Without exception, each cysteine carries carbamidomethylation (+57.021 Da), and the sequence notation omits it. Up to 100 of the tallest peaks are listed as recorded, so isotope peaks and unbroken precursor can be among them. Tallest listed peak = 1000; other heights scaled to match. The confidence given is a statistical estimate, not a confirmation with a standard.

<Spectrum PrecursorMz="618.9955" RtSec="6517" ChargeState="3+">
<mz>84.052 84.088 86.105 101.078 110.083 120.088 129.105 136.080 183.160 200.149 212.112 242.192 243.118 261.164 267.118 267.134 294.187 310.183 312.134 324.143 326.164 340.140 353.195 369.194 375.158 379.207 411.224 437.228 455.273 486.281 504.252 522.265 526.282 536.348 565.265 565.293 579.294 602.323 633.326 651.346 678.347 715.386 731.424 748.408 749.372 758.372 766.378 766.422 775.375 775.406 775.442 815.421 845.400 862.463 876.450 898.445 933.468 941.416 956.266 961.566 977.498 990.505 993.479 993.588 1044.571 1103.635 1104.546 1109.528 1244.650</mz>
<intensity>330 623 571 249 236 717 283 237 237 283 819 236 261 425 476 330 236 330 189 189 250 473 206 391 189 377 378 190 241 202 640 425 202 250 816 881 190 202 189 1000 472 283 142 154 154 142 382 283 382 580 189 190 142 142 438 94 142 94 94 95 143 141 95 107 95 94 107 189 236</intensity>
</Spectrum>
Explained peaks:
mz,ion
310.183,y2 +YK
411.224,y3 +T
766.422,y6 +NLQ
993.588,y8 +QV
242.192,b2 +KL
536.348,b4 +FF
651.346,b5 +D
748.408,b6 +P
862.463,b7 +N
990.505,b8 +Q
602.323,b10(2+) +VN
129.105,y1-H2O
522.265,y4-NH3
749.372,y6-NH3
633.326,b5-H2O
845.400,b7-NH3
136.080,imm Y
Interpretation: KLFFDPNQVNLQTYK (99%)
Modified residues: none
Formula: C87H131N21O24
Error: -1.6 ppm
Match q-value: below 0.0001
Stretches of unproven order: K1-L2, L11-Q12, Y14-K15

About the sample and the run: The proteins underwent trypsin digestion.